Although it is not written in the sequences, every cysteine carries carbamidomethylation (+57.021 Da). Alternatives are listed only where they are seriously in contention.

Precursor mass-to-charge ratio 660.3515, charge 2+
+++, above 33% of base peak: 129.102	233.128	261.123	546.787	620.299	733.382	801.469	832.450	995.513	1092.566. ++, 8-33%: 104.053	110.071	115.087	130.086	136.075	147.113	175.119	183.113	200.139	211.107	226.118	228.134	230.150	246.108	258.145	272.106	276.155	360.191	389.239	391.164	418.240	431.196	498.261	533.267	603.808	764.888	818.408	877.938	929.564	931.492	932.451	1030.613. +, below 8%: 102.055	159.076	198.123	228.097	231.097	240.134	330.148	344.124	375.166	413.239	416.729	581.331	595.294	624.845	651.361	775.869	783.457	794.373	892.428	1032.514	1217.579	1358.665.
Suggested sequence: INPYVLSDKDR
Conf.: 99%
Other candidates: none in contention
Modifications: none; Calculated monoisotopic mass: 1318.6881 Da; Mass error: +0.3 ppm; Explained intensity: 57%; Cleavages seen: 9 of 10; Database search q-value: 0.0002; Protein match: Leucyl-cystinyl aminopeptidase (LNPEP, Q9UIQ6); Protein's organism: Homo sapiens; Order not fixed by the main ion series: K9-D10
Matched peaks: 136.08 [imm. Y] | 175.12 [y1] | 200.14 [a2] | 211.11 [b2-NH3] | 228.13 [b2] | 233.13 [int. PY-CO] | 261.12 [int. PY] | 360.19 [int. PYV] | 375.17 [int. NPY] | 416.73 [y7(2+)] | 418.24 [y3] | 498.26 [y8(2+)] | 533.27 [y4] | 546.79 [y9(2+)] | 595.29 [y10-NH3(2+)] | 603.81 [y10(2+)] | 620.30 [y5] | 733.38 [y6] | 832.45 [y7] | 995.51 [y8] | 1092.57 [y9]

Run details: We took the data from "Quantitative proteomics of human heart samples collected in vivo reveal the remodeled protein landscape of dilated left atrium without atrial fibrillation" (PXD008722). Sample source (organism): Homo sapiens. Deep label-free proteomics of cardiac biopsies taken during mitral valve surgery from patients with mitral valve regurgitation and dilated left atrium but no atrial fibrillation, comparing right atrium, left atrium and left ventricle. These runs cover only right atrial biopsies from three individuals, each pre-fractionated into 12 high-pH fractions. Sample details: material: right atrium biopsy; clinical group: mitral valve regurgitation; fraction: 1. Digestion protease: trypsin. The spectra come from Q Exactive, and fragmentation was by HCD.